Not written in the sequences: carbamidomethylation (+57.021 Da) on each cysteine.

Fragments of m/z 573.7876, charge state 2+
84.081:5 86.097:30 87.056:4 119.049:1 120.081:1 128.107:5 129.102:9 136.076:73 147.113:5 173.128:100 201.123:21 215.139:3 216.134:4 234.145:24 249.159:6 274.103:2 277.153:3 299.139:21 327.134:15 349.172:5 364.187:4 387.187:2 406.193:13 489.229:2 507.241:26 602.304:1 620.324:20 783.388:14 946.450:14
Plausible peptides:
1) SIYYITGDSK (firm, 99%)
Calculated mass: 1145.5605 Da; Precursor error: +0.2 ppm; Matched intensity: 97%; Backbone bonds with an ion: 8 of 9; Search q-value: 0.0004; Protein match: Heat shock protein 83-1 (LMXM_32_0312, E9B3L2); Location: 462-471; Organism: Leishmania mexicana
Ions assigned:
173.128 a2
136.076 Imm-Y
86.097 Imm-L/I
507.241 y5
234.145 y2
299.139 YY-CO internal
201.123 b2
620.324 y6
327.134 YY internal
946.450 y8
783.388 y7
406.193 y4
129.102 y1-H2O
249.159 IY-CO internal
84.081 Imm-K-NH3
147.113 y1
349.172 y3
216.134 y2-H2O
364.187 b3
277.153 IY internal
215.139 IT internal
274.103 TGD internal
489.229 y5-H2O
387.187 ITGD internal

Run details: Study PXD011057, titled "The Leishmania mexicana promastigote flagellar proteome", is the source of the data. The sample material stems from Leishmania mexicana MHOM/GT/2001/U1103. Experimental condition: run type: fraction series; time: promastigote stage; material: deflagellated cell bodies; extract: detergent-soluble (1% octylglucoside supernatant); fraction: gel slice 3. The digesting enzyme was trypsin. The measurements were made on Q Exactive.